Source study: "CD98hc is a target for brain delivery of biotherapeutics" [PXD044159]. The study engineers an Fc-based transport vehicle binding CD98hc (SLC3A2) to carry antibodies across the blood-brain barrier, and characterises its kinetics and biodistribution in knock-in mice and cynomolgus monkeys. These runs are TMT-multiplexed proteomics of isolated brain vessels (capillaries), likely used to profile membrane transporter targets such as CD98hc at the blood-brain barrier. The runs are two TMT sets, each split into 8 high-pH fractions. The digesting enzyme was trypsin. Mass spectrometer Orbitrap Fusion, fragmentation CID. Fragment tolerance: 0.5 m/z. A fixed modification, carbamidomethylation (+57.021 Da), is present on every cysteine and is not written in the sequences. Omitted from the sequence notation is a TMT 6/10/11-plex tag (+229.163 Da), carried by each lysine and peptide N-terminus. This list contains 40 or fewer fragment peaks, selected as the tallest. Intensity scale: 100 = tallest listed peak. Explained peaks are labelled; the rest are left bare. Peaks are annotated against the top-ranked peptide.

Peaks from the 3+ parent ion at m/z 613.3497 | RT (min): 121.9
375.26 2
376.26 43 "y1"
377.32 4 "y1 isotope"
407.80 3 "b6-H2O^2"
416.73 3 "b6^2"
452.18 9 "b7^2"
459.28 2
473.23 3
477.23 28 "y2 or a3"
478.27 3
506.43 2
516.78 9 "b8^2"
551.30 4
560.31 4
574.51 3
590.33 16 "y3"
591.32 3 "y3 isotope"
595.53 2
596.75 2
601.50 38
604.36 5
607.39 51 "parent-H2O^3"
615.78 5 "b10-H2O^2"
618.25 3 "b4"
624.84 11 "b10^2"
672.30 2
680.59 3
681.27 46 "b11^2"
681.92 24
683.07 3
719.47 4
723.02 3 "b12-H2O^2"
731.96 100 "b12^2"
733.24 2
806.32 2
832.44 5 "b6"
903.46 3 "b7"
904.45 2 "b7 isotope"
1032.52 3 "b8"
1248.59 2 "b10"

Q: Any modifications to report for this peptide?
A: No modifications to list.

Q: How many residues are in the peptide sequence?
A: Its length is 13 residues.

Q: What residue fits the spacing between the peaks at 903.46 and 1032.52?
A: The two peaks differ by 129.06; this matches glutamate (E), residue mass 129.04.

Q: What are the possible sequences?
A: SMGLTLAESELTK (prob. 99%)

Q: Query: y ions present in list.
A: y1 and y3.